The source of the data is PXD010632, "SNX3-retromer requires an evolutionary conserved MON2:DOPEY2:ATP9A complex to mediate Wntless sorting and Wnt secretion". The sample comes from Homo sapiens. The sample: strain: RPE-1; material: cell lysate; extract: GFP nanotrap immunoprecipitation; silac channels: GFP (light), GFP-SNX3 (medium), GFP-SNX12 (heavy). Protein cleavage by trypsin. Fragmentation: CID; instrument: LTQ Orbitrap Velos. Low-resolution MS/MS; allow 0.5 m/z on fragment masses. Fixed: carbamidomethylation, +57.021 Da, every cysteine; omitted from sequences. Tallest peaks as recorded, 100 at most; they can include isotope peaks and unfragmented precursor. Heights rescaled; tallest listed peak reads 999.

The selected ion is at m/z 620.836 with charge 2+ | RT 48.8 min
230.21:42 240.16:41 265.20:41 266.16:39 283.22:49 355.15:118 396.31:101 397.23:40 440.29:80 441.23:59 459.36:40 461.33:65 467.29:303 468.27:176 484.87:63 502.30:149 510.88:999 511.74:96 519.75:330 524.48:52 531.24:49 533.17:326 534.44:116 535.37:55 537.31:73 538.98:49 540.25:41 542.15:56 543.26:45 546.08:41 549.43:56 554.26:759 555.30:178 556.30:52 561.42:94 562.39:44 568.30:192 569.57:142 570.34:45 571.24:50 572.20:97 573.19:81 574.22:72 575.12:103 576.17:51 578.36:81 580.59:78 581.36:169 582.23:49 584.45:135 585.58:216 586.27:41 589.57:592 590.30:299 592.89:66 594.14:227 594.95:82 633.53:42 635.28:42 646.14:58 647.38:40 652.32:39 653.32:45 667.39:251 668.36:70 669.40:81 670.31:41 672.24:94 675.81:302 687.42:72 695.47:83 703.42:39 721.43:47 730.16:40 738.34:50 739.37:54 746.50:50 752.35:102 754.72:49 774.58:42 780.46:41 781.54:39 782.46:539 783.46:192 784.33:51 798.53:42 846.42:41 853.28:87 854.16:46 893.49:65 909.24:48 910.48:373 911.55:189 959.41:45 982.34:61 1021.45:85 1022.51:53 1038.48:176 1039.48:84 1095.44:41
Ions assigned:
m/z 283.22: y2 +QK[Label:13C(6)15N(2)]
m/z 396.31: y3 +L
m/z 467.29: y4 +A
m/z 554.26: y5 +S
m/z 667.39: y6 +L
m/z 782.46: y7 +D
m/z 910.48: y8 +Q
m/z 1038.48: y9 +Q
m/z 519.75: y9²⁺
m/z 574.22: b5
m/z 687.42: b6 +L
m/z 265.20: y2-H2O
m/z 537.31: y5-NH3
m/z 893.49: y8-NH3
m/z 510.88: y9-H2O²⁺
m/z 561.42: y10-H2O²⁺
m/z 555.30: y5 isotope
m/z 668.36: y6 isotope
m/z 783.46: y7 isotope
m/z 911.55: y8 isotope
m/z 1039.48: y9 isotope
Hits:
- TTQQDLSALQK[Label:13C(6)15N(2)] (prob. 99%)
Mods: a heavy SILAC label on K11
Chemical formula: C45[13C]6H89N13[15N]2O20
Matched intensity: 42%
Bonds covered: 8 of 10
Protein match: Microtubule-actin cross-linking factor 1, isoforms 1/2/3/4/5 (MACF1, Q9UPN3)
Organism: Homo sapiens
Observed mass: 1239.657 Da
Order not shown by the fragments: Q10-K11